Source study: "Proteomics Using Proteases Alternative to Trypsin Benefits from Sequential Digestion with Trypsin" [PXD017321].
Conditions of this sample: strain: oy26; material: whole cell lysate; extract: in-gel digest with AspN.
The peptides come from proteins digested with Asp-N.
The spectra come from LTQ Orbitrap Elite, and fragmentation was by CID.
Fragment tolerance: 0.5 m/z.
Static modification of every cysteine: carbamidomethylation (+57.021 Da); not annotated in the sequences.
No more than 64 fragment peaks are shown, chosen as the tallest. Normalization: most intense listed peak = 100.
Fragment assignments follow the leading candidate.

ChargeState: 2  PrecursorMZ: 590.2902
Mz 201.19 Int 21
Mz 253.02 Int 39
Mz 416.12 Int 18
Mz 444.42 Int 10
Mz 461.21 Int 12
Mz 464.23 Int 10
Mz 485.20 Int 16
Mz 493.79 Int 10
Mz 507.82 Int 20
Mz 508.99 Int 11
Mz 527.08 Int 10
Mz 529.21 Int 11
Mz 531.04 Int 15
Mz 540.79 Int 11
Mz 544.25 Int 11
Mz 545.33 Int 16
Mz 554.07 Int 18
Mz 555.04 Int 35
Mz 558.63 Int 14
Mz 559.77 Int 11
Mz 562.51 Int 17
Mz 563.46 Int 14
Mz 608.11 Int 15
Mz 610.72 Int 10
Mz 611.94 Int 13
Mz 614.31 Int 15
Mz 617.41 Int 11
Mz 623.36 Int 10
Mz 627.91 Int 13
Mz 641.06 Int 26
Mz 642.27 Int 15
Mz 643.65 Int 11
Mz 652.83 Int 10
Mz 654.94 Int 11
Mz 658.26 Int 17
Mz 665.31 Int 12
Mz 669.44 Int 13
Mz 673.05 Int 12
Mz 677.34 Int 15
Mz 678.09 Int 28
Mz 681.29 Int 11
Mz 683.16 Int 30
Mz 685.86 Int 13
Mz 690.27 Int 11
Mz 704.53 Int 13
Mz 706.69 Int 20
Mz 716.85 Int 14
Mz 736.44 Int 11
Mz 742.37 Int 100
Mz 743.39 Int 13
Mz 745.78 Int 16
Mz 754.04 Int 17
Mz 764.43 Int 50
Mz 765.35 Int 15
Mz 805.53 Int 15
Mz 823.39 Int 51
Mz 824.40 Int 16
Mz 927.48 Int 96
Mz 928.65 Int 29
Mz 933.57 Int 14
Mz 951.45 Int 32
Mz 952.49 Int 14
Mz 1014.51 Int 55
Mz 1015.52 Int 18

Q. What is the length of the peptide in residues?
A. It has 9 residues.

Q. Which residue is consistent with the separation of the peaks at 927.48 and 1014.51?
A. The match is serine (S): gap 87.03, residue mass 87.03.

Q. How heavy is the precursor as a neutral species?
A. The calculation (m/z − 1.00728) × 2 returns 1178.566 Da.

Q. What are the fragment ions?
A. 253.02 y2 +SF; 416.12 y3 +Y; 823.39 y6 +PYF; 951.45 y7 +K; 617.41 b5; 764.43 b6 +F; 927.48 b7 +Y; 1014.51 b8 +S; 201.19 a2; 765.35 b6 M+1; 824.40 y6 M+1; 928.65 b7 M+1; 952.49 y7 M+1; 1015.52 b8 M+1

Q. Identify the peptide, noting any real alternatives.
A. DIKPYFYSF
Conf.: 99%

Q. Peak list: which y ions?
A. y2, y3, y6 and y7.

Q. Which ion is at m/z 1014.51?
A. m/z 1014.51 corresponds to b8, i.e. the first 8 residues (DIKPYFYS), charge 1+.

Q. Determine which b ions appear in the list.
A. b5, b6, b7 and b8.